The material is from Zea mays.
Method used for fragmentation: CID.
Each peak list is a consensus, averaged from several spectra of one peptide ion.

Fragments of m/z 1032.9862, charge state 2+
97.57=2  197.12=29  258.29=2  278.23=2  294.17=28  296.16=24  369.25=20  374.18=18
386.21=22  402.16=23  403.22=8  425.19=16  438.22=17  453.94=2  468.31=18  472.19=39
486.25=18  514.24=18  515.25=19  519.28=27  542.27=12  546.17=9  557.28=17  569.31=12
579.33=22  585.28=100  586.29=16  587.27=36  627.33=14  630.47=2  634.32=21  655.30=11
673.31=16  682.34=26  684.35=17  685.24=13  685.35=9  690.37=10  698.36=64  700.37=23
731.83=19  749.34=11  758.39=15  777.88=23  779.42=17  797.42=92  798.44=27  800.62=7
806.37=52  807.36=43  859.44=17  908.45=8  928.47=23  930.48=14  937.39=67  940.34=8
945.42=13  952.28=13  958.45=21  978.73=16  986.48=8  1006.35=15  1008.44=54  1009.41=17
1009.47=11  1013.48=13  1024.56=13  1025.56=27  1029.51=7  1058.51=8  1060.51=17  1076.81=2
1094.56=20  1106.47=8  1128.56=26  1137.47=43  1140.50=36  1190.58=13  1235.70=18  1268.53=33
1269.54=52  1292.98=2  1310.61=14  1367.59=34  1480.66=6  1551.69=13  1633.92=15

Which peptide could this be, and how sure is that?
AEEIAALVMEAMGDDAMAVK
Confidence: 0.99
Other possibilities: none in contention

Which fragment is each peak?
519.28: y5 | 634.32: y6 | 749.34: y7 | 806.37: y8 | 937.39: y9 | 1008.44: y10 | 1137.47: y11 | 1268.53: y12 | 1367.59: y13 | 1480.66: y14 | 1551.69: y15 | 514.24: b5 | 585.28: b6 | 698.36: b7 | 797.42: b8 | 928.47: b9 | 1128.56: b11 | 731.83: y14-H2O²⁺ | 425.19: b4-H2O | 779.42: b8-H2O | 486.25: a5 | 557.28: a6 | 369.25: int(IAAL) | 798.44: b8 M+1 | 807.36: y8 M+1 | 1269.54: y12 M+1

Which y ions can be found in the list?
y5, y6, y7, y8, y9, y10, y11, y12, y13, y14 and y15.